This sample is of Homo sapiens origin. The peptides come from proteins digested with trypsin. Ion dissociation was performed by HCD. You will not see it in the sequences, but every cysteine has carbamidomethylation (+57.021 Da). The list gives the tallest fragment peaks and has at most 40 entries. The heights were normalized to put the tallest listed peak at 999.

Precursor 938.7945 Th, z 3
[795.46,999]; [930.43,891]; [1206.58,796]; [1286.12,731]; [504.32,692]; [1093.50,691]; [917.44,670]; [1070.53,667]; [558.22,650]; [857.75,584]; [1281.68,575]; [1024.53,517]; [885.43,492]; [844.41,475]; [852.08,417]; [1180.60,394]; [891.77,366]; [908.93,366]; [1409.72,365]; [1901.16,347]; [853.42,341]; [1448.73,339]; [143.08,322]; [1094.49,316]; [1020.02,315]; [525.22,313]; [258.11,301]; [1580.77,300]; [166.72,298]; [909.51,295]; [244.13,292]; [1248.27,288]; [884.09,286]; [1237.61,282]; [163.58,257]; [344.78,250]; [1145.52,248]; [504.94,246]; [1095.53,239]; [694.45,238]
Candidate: [+43.0058]-VTPNGYTLDQCIQTGVDNPGHPFIK
Certainty: high, 90%
Alternatives: none found
Elemental formula: C123H188N34O40S
Monoisotopic mass: 2813.3443 Da
Explained intensity: 40%
Bond coverage: 12 of 24
Protein: Creatine kinase S-type, mitochondrial (CKMT2, P17540)
Taxon: Homo sapiens
Order not fixed by the main ion series: N4-Y6, L8-I12, G15-V16, P19-H21, P22-K25
Fragment assignments:
  143.08 b1
  244.13 b2
  504.32 y4
  795.46 y7
  857.75 y23 3+
  909.51 y8
  1020.02 y18 2+
  1024.53 y9
  1070.53 y19 2+
  1180.60 y11
  1237.61 y22 2+
  1281.68 y12
  1286.12 y23 2+
  1409.72 y13